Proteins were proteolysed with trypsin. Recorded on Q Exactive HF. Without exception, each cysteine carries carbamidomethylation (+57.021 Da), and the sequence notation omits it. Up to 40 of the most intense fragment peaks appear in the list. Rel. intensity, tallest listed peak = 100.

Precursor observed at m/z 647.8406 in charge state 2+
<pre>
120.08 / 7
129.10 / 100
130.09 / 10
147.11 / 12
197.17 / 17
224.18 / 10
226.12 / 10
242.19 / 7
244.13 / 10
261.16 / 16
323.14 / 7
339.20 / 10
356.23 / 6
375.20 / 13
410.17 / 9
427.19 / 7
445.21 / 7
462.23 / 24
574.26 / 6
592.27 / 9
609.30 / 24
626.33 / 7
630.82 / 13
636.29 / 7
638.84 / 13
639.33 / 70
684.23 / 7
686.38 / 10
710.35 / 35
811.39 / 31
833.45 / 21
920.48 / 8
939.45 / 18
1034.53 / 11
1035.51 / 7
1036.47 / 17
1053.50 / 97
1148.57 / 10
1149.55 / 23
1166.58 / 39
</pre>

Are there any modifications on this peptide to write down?
Modifications to report: none.

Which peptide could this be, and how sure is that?
KINQTTFSNNK
Match confidence: 0.99

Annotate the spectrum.
129.10 y1-H2O; 1053.50 y9; 639.33 p-NH3 2+; 1166.58 y10; 710.35 y6; 811.39 y7; 609.30 y5; 462.23 y4; 1149.55 y10-NH3; 833.45 b7; 939.45 y8; 1036.47 y9-NH3; 261.16 y2; 638.84 p-H2O 2+; 375.20 y3; 147.11 y1; 1034.53 b9; 244.13 y2-NH3; 339.20 b3-NH3; 686.38 b6; 1148.57 b10; 130.09 y1-NH3; 224.18 b2-H2O; 592.27 y5-NH3; 920.48 b8; 242.19 b2; 120.08 imm F; 445.21 y4-NH3; 356.23 b3

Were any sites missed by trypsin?
Cleavage did not occur after K1; the total is 1.

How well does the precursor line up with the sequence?
Theory gives m/z 647.8411; the error is then -0.8 ppm.

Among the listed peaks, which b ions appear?
b2, b3, b6, b7, b8, b9 and b10.